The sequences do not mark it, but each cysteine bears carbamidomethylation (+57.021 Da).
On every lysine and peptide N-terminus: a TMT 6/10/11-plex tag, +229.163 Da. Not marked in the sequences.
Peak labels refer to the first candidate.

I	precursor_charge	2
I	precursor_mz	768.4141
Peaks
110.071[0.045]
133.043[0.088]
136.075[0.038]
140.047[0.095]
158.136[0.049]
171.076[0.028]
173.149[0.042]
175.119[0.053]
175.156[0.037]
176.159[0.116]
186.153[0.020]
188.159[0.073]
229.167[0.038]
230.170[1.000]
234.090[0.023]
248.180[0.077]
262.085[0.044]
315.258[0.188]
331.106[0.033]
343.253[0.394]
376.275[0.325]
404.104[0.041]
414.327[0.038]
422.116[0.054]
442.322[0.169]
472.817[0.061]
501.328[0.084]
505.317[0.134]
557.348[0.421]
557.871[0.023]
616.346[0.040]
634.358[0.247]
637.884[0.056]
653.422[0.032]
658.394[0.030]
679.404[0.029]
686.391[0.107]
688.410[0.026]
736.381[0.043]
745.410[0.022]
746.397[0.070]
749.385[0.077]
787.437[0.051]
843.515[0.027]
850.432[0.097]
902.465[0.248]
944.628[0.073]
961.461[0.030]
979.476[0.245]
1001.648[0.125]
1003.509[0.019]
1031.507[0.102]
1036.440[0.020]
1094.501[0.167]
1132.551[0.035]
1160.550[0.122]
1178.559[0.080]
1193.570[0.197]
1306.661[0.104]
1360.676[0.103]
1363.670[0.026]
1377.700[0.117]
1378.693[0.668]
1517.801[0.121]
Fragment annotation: 230.170 (whole tag); 315.258 (a1); 343.253 (b1); 376.275 (y1); 414.327 (a2); 442.322 (b2); 505.317 (y2); 557.348 (b3); 616.346 (y3-H2O); 634.358 (y3); 658.394 (a4); 686.391 (b4); 749.385 (y4); 787.437 (b5); 850.432 (y5); 902.465 (b6); 961.461 (y6-H2O); 979.476 (y6); 1003.509 (a7); 1031.507 (b7); 1094.501 (y7); 1132.551 (a8); 1160.550 (b8); 1193.570 (y8)
First choice: LVDETDEEK, probability 99%
Formula: C60[13C]8H112N12[15N]2O25
Error: +0.3 ppm
Bond coverage: 8 of 8
Order not shown by the fragments: none

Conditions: Species sampled: Nematostella vectensis. The sample: material: decellularized mesoglea (extracellular matrix). The proteins were cleaved with trypsin. The instrument used was Q Exactive.